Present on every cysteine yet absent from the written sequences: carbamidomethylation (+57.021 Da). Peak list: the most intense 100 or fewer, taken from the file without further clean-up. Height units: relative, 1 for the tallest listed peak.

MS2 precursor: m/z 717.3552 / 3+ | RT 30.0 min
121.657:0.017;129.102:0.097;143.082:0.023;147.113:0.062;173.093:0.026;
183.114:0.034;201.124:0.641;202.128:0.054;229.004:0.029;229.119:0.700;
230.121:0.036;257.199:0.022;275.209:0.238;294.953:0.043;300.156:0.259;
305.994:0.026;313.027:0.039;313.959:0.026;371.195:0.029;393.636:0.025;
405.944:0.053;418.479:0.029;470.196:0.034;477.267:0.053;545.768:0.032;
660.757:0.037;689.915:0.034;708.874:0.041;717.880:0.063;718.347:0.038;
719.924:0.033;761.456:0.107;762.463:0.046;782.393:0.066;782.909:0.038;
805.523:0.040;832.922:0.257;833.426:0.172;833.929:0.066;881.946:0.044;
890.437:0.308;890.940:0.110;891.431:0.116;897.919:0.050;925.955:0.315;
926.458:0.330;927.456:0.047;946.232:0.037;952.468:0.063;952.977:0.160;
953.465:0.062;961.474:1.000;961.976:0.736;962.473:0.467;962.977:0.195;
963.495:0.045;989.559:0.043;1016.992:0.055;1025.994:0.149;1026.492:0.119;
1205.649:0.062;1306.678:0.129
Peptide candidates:
1) VEAADTEQTSEEVGKVSDKK (prob. 0.99)
Mods: none
Elemental formula: C88H148N24O38
Calculated monoisotopic mass: 2149.0386 Da
Precursor error: +2.4 ppm
Matched intensity: 85%
Species: Homo sapiens
Observed mass: 2149.044 Da
Order not shown by the fragments: E7-Q8, S10-E11, E12-V13, G14-V16, S17-D18
Fragment assignments: [(129.102, "y1-H2O"), (143.082, "internal-AA"), (147.113, "y1"), (201.124, "a2"), (202.128, "a2 isotope"), (229.119, "b2"), (230.121, "b2 isotope"), (257.199, "y2-H2O"), (275.209, "y2"), (300.156, "b3"), (371.195, "b4"), (477.267, "y4"), (708.874, "y13-H2O++"), (761.456, "y7"), (762.463, "y7 isotope"), (782.393, "y14++"), (832.922, "y15++"), (833.426, "y15++ isotope"), (833.929, "y15++ 2nd isotope"), (890.437, "y16++"), (890.940, "y16++ isotope"), (925.955, "y17++"), (926.458, "y17++ isotope"), (952.468, "y18-H2O++"), (961.474, "y18++"), (961.976, "y18++ isotope"), (962.473, "y18++ 2nd isotope"), (962.977, "y18++ 3rd isotope"), (989.559, "y9"), (1016.992, "y19-H2O++"), (1025.994, "y19++"), (1026.492, "y19++ isotope"), (1205.649, "y11"), (1306.678, "y12")]

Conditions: Derived from Homo sapiens. The protease used was trypsin. Note that fragmentation was by HCD.